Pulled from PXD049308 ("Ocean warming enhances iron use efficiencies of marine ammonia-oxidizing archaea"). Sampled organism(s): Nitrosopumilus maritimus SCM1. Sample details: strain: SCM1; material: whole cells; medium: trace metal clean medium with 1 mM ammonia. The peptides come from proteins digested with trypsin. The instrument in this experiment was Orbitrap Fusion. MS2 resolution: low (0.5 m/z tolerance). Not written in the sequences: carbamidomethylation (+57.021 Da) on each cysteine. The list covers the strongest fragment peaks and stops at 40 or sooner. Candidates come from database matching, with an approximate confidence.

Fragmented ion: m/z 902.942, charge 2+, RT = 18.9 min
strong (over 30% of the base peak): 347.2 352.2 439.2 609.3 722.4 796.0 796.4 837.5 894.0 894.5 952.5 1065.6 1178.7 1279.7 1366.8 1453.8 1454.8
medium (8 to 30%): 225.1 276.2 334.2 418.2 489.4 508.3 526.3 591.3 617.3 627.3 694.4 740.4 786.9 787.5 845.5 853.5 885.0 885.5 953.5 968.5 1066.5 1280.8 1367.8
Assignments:
mz,ion
276.2,y(2)
334.2,b(3)-H2O
347.2,y(3)
352.2,b(3)
418.2,y(4)
439.2,b(4)
489.4,y(5)
508.3,b(5)-H2O
526.3,b(5)
609.3,b(6)-H2O
617.3,y(6)
627.3,b(6)
694.4,b(13)²⁺
722.4,b(7)-H2O
740.4,b(7)
786.9,y(15)-H2O²⁺
796.0,y(15)²⁺
837.5,y(8)
845.5,y(16)²⁺
853.5,b(8)
894.0,precursor-H2O²⁺
952.5,y(9)
953.5,y(9)+i
968.5,b(9)
1065.6,y(10)
1066.5,y(10)+i
1178.7,y(11)
1279.7,y(12)
1280.8,y(12)+i
1366.8,y(13)
1367.8,y(13)+i
1453.8,y(14)
1454.8,y(14)+i
Proposed sequence: DVHSSTIIDGYQAAAEK
Confidence: near certain, 99%
Alternatives: none in contention
Modifications: none
Share of listed intensity explained: 87%
Bond coverage: 14 of 16
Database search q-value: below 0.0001
Observed mass: 1803.869 Da